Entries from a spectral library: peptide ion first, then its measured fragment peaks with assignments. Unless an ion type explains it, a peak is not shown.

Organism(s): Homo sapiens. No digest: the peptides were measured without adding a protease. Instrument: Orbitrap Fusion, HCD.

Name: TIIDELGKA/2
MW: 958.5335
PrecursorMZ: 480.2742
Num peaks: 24
84.044 4 E-H2O immonium
84.081 8 K-NH3 immonium
86.096 46 L/I immonium
102.055 2 E immonium
186.124 13 int(GK)
187.144 100 a2
197.129 2 b2-H2O
199.181 5 int(II-CO)
201.124 5 y2-NH3
215.139 37 b2
217.082 2 int(DE-CO)
218.150 6 y2
227.176 3 int(II)
229.119 10 int(ID)
245.077 7 int(DE)
275.172 10 y3
299.208 2 int(LGK)
328.224 3 b3
358.161 12 int(IDE)
388.256 5 y4
435.751 3 b8 2+
517.299 4 y5
632.325 16 y6
745.409 80 y7
Estimated confidence: very high

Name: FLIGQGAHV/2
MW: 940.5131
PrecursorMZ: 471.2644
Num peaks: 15
86.096 96 L/I immonium
110.071 26 H immonium
120.081 100 F immonium
209.103 4 int(AH)
233.165 75 a2
237.135 5 y2-H2O
255.145 33 y2
261.160 54 b2
266.125 4 int(GAH)
341.188 8 y7 2+
374.244 6 b3
383.204 11 y4
568.284 53 y6
681.368 100 y7
794.450 5 y8
Estimated confidence: very high